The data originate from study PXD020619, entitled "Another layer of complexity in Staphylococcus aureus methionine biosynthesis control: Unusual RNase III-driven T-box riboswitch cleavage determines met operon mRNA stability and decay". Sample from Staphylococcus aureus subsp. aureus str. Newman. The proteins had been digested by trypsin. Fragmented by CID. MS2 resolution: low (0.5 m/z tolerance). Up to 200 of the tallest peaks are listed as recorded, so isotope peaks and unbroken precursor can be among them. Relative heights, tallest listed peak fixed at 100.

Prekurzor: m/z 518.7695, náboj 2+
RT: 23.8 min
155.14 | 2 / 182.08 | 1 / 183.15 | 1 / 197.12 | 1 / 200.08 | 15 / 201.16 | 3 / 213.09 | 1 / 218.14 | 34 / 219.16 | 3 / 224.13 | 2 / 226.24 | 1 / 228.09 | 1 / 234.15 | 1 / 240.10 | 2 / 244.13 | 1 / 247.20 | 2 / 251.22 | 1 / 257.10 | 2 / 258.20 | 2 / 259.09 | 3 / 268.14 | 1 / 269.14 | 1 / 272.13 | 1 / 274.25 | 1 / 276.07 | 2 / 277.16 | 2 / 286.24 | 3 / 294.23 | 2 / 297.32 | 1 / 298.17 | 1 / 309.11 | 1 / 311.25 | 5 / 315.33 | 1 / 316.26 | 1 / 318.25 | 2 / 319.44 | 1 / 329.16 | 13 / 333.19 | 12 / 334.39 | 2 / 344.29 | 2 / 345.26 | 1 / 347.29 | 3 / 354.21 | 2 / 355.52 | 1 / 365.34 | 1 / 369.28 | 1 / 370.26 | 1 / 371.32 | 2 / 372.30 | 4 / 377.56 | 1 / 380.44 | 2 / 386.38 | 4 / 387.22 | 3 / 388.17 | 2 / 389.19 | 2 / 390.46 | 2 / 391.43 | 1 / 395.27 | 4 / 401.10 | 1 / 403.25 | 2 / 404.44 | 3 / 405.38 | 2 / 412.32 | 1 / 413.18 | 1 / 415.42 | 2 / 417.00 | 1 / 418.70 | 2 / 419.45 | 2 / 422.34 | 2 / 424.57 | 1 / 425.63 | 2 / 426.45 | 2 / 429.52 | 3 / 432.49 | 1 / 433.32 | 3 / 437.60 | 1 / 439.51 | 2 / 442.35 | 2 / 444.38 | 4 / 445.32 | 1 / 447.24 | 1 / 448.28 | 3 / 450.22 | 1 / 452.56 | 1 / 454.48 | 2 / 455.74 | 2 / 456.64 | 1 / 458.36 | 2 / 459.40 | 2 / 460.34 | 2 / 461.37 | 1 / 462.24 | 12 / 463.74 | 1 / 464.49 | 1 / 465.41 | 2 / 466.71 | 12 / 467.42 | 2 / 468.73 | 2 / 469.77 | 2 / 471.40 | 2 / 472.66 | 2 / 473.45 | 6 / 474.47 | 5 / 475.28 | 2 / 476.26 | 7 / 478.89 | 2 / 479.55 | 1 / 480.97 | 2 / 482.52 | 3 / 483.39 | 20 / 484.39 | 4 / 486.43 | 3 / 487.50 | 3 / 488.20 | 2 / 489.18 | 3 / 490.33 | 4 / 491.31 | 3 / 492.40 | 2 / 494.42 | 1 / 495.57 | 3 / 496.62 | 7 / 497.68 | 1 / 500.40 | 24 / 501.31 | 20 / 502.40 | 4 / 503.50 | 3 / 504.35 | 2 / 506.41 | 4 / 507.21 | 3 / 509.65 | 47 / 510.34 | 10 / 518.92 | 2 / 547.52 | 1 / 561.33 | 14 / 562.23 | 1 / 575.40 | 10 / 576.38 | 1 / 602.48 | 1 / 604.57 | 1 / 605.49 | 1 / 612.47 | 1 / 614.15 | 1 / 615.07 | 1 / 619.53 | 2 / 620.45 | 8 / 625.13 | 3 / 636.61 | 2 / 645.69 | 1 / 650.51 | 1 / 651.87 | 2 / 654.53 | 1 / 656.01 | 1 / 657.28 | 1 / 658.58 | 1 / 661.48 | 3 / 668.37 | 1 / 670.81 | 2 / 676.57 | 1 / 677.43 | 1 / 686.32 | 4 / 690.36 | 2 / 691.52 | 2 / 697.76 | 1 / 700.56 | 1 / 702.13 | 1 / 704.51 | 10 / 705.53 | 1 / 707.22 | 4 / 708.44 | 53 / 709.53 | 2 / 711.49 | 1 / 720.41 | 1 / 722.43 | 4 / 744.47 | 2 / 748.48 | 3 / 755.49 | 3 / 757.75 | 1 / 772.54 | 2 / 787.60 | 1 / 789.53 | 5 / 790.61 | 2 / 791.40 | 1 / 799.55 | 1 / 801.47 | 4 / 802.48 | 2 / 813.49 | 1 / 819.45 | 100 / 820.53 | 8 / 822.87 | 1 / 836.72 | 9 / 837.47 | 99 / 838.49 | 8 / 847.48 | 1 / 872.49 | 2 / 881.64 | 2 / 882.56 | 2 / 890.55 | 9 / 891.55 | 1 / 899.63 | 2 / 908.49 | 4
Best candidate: AKEFVEN[+0.9840]AK, confident, 99%
Modified residues: deamidation on N7 | Error: +0.7 ppm | Share of listed intensity explained: 55% | Protein match: UPF0337 protein SAV0840 (SAV0840, Q99VG5) | Organism: Staphylococcus aureus | Order not fixed by the main ion series: none
Matched peaks:
mz,ion
218.14,y(2)+
333.19,y(3)+
462.24,y(4)+
561.33,y(5)+
708.44,y(6)+
837.47,y(7)+
483.39,y(8)++
200.08,b(2)+
329.16,b(3)+
476.26,b(4)+
575.40,b(5)+
704.51,b(6)+
819.45,b(7)+
890.55,b(8)+
690.36,y(6)-H2O+
311.25,b(3)-H2O+
458.36,b(4)-H2O+
686.32,b(6)-H2O+
801.47,b(7)-H2O+
872.49,b(8)-H2O+
509.65,prec-H2O++
562.23,y(5)+ iso1
576.38,b(5)+ iso1
705.53,b(6)+ iso1
709.53,y(6)+ iso1
820.53,b(7)+ iso1
838.49,y(7)+ iso1
891.55,b(8)+ iso1